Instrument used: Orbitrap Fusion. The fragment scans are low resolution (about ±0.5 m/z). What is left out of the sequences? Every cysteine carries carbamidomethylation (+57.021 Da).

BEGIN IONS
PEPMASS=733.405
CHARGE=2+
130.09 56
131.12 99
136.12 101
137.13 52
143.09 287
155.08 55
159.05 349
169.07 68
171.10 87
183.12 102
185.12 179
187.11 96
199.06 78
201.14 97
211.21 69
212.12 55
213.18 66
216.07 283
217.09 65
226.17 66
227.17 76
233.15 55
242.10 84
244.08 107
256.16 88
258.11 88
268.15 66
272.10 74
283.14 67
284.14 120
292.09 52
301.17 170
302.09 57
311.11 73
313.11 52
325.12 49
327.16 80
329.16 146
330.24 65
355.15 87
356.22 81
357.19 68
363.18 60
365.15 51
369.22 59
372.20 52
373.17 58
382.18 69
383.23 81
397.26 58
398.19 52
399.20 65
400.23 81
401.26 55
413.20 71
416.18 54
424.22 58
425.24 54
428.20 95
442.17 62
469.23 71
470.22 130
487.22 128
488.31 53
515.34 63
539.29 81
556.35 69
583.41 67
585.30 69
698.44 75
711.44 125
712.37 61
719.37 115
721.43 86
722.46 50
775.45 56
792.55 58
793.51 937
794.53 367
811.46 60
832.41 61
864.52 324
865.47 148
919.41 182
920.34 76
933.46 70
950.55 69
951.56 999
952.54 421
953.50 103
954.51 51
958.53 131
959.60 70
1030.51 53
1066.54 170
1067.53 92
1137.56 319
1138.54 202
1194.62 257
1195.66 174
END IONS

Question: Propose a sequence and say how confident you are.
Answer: AAEGWSAPILTLAR[+10.0083]
Posterior probability: 99%

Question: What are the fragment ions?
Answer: 185.12 -> y1, 256.16 -> y2, 369.22 -> y3, 470.22 -> y4, 583.41 -> y5, 793.51 -> y7, 397.26 -> y7++, 864.52 -> y8, 951.56 -> y9, 1137.56 -> y10, 1194.62 -> y11, 143.09 -> b2, 272.10 -> b3, 329.16 -> b4, 515.34 -> b5, 775.45 -> y7-H2O, 933.46 -> y9-H2O, 311.11 -> b4-H2O, 244.08 -> a3, 301.17 -> a4, 487.22 -> a5, 159.05 -> Imm-W, 794.53 -> y7 M+1, 865.47 -> y8 M+1, 952.54 -> y9 M+1, 1138.54 -> y10 M+1, 1195.66 -> y11 M+1

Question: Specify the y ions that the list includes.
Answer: y1, y2, y3, y4, y5, y7, y8, y9, y10 and y11.

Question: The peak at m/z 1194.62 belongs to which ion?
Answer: Identity of m/z 1194.62: y11 - the last 11 residues (GWSAPILTLAR), charge 1+.